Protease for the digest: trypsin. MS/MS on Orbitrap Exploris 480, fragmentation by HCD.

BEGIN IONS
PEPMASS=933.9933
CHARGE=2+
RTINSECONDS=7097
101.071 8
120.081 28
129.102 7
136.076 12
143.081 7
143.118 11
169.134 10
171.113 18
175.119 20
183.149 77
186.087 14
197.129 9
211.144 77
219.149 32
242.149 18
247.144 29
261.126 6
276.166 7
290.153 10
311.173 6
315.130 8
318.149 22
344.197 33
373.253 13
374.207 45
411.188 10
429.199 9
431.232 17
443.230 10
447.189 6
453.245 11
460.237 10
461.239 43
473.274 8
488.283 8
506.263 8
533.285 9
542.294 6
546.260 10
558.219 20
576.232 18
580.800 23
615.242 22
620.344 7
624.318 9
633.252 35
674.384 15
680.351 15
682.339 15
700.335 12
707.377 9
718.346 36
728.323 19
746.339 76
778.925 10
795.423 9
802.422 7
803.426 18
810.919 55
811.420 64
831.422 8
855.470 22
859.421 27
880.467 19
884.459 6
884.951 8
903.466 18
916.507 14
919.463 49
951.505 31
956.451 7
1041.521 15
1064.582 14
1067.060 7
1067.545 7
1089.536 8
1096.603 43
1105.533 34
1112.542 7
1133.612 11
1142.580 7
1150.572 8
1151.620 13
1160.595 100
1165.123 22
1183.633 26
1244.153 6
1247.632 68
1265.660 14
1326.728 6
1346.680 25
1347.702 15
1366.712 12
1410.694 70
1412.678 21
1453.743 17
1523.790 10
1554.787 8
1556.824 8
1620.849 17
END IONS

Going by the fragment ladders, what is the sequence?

With a charge of 2+, the precursor at m/z 933.9933 amounts to 1865.972 Da as a neutral molecule.

y ions, from the C-terminus, starting at water plus a proton (19.018):
y1 175.119: +156.101 = R
y3 373.253: +198.134 = a gap consistent with V + V
y4 488.283: +115.030 = D
y6 674.384: +186.101 = perhaps S + V (order unknown)
y7 803.426: +129.042 = E
y8 916.507: +113.081 = L/I
y10 1160.595: +244.088 = perhaps D + E, or M(+15.99) + P (order unknown)
y11 1247.632: +87.037 = S
y12 1410.694: +163.062 = Y
y13 1523.790: +113.096 = L/I
From the last y ion to the whole peptide (MH+): 343.19 = residues left unassigned

b fragments, read from the N-terminus, starting with one proton (1.007):
b2 247.144: +246.137 = perhaps F + V (order unknown)
b3 344.197: +97.053 = P
b5 620.344: +276.147 = perhaps L/I + Y (order unknown)
b6 707.377: +87.033 = S

Combined: <246.137>PLYS<244.088>LE<186.101>D<198.134>R. These steps give only the mass of each gap. Mass does not tell L from I, so L stands for either.

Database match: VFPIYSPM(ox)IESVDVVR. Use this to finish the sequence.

VF weighs 246.137, for the gap of 246.137.
PM(ox) weighs 244.088, for the gap of 244.088.
SV weighs 186.100, for the gap of 186.101.
VV weighs 198.137, for the gap of 198.134.
The whole peptide comes to 1865.960 Da, against 1865.972 measured.

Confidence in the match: 0.90
Peak labels:
  120.081 imm F
  136.076 imm Y
  175.119 y1
  219.149 a2
  247.144 b2
  344.197 b3
  373.253 y3
  374.207 internal PIY
  461.239 internal PIYS
  488.283 y4
  580.800 y10^2
  620.344 b5
  624.318 y11^2
  674.384 y6
  707.377 b6
  778.925 y14-CH4SO^2
  803.426 y7
  810.919 y14^2
  811.420 y14^2+i
  884.459 y15^2
  916.507 y8
  1096.603 y10-CH4SO
  1142.580 y10-H2O
  1160.595 y10
  1183.633 y11-CH4SO
  1247.632 y11
  1410.694 y12
  1523.790 y13
  1556.824 y14-CH4SO
Further peaks fit a co-eluting peptide: GQETSTNSIASIFAWTR [z=2] - b2 186.087, y2 276.166, b3 315.130, y4 533.285, y5 680.351, y7 880.467, y8 951.505, y9 1064.582, y10 1151.620, y11 1265.660, y12 1366.712, y13 1453.743, y14 1554.787